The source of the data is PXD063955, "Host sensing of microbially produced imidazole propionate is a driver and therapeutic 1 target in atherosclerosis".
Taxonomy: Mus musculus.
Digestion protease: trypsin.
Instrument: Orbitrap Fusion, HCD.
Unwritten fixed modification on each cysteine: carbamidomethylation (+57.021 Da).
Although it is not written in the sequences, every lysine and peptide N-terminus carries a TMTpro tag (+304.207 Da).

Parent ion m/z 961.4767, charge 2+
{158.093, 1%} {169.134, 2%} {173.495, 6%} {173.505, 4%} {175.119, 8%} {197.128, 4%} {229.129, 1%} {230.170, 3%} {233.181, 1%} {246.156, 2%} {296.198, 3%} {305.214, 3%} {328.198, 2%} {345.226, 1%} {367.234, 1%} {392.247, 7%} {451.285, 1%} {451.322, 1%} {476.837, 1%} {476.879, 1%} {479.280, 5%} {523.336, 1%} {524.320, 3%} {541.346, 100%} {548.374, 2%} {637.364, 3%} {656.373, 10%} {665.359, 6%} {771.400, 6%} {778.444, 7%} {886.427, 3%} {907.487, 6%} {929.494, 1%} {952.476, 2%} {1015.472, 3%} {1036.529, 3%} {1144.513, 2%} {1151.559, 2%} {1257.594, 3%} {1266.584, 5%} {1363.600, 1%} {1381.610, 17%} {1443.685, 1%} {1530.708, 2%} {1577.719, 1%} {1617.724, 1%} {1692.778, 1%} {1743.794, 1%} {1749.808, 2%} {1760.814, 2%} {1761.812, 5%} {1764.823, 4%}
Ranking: {"SSWLEEDDDPVVAR": "99%"}
PTMs: only the fixed ones; Formula: C77[13C]7H129N19[15N]2O30; Theoretical neutral mass: 1920.9390 Da; Share of listed intensity explained: 85%; Bonds covered: 12 of 13; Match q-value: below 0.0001; Protein match: Prolyl 4-hydroxylase subunit alpha-2 (P4ha2, Q60716); Species: Mus musculus; Observed mass: 1920.939 Da
Marked peaks: {"175.119": "y1+", "246.156": "y2+", "345.226": "y3+", "541.346": "y5+", "656.373": "y6+", "771.400": "y7+", "886.427": "y8+", "1015.472": "y9+", "1144.513": "y10+", "1257.594": "y11+", "1443.685": "y12+", "1530.708": "y13+", "392.247": "b1+", "479.280": "b2+", "665.359": "b3+", "778.444": "b4+", "907.487": "b5+", "1036.529": "b6+", "1151.559": "b7+", "1266.584": "b8+", "1381.610": "b9+", "1577.719": "b11+", "158.093": "y1-NH3+", "229.129": "y2-NH3+", "328.198": "y3-NH3+", "524.320": "y5-NH3+", "1363.600": "b9-H2O+", "451.285": "a2+", "637.364": "a3+", "952.476": "p-H2O++", "169.134": "int(PV-CO)", "197.128": "int(PV)", "296.198": "int(PVV)", "367.234": "int(PVVA)", "305.214": "intact tag"}